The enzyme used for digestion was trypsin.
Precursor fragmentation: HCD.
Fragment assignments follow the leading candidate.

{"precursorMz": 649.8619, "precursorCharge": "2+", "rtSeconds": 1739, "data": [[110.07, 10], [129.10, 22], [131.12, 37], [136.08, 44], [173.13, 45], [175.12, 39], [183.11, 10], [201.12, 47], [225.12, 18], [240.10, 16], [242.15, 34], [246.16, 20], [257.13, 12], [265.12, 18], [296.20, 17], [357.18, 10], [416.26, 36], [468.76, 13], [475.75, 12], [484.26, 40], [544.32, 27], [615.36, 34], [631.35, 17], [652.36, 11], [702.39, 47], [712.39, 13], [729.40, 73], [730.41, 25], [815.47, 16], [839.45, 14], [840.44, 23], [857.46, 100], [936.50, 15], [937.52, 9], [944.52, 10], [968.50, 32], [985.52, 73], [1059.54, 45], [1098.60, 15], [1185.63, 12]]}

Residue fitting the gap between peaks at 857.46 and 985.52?
Gap of 128.06 observed, consistent with residue mass 128.06 for glutamine (Q).

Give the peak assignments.
173.13: a2
175.12: y1
183.11: b2-H2O
201.12: b2
242.15: internal IQ
246.16: y2
257.13: internal QQ
296.20: b3-H2O
416.26: y4
544.32: y5
615.36: y6
729.40: y7
840.44: y8-NH3
857.46: y8
968.50: y9-NH3
985.52: y9
1098.60: y10
1185.63: y11

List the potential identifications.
{"LSIQQNAQGLAR": 0.99}

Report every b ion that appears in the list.
b2.